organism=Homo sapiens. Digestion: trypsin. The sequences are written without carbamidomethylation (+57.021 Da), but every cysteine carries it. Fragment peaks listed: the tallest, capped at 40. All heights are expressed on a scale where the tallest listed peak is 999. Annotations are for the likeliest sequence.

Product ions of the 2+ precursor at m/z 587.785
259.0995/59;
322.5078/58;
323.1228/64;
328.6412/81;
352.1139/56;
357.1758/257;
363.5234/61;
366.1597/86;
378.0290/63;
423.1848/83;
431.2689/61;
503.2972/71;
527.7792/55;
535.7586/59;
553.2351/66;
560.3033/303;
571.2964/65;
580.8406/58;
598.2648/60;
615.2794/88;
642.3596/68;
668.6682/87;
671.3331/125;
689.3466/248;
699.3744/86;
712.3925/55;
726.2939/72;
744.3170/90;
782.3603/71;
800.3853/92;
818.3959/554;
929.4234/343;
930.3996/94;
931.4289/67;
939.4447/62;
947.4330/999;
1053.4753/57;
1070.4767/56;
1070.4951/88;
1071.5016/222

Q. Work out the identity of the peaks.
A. 431.27 -> y4+; 560.30 -> y5+; 689.35 -> y6+; 818.40 -> y7+; 947.43 -> y8+; 357.18 -> b3+; 744.32 -> b6+; 671.33 -> y6-H2O+; 800.39 -> y7-H2O+; 929.42 -> y8-H2O+; 930.40 -> y8-NH3+; 726.29 -> b6-H2O+

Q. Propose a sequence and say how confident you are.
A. NLEEEENLGK (0.99)

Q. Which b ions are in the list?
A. b3 and b6.